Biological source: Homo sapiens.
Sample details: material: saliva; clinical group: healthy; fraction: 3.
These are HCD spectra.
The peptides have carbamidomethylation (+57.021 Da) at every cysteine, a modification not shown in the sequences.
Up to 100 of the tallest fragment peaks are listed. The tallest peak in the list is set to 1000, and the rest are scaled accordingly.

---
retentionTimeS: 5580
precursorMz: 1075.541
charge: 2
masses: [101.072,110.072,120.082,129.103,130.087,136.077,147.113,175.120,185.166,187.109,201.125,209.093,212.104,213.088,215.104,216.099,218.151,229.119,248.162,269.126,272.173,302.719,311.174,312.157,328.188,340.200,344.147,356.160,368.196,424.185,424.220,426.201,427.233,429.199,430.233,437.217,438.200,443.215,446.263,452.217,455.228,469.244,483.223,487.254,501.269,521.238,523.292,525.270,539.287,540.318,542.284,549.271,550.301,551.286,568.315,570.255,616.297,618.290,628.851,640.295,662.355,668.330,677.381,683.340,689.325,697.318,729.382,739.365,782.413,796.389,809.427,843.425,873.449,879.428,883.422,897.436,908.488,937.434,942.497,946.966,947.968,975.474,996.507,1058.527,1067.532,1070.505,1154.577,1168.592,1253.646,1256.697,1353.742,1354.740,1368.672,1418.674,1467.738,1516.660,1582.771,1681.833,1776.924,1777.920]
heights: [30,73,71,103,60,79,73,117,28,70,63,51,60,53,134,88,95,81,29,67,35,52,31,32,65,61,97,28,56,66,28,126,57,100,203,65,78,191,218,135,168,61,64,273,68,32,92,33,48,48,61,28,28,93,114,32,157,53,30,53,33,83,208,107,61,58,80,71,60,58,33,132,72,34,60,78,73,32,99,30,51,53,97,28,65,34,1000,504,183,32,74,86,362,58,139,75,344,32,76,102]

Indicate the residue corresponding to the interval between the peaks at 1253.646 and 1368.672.
The gap amounts to 115.026; the matching residue is aspartate (D) at residue mass 115.027.

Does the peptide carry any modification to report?
No, none to report.

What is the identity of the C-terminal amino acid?
Lysine, i.e. K.

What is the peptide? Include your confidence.
ISGPNVDVDVPDVNIEGPDAK
Probability correct: 0.99

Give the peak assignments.
y1-H2O at 129.103, y1-NH3 at 130.087, y1 at 147.113, int(VD-CO) at 187.109, b2 at 201.125, int(PN) at 212.104, int(PD) at 213.088, int(VD) at 215.104, y2 at 218.151, int(GPN) at 269.126, int(PNV) at 311.174, int(DVP) at 312.157, int(SGPN) at 356.160, int(GPNV) at 368.196, int(PNVD) at 426.201, int(VDVD) at 429.199, y4 at 430.233, b5-NH3 at 452.217, b5 at 469.244, y5 at 487.254, int(PNVDV) at 525.270, int(PDVNI) at 539.287, a6 at 540.318, b6-H2O at 550.301, b6-NH3 at 551.286, b6 at 568.315, y6 at 616.297, int(PNVDVD) at 640.295, int(PDVNIE) at 668.330, b7 at 683.340, y7 at 729.382, b8 at 782.413, y8 at 843.425, b9-H2O at 879.428, b9 at 897.436, y9 at 942.497, y18(2+) at 946.966, y19(2+) at 975.474, b10 at 996.507, y11 at 1154.577, y12 at 1253.646, y13 at 1368.672, y14 at 1467.738, y15 at 1582.771, y16 at 1681.833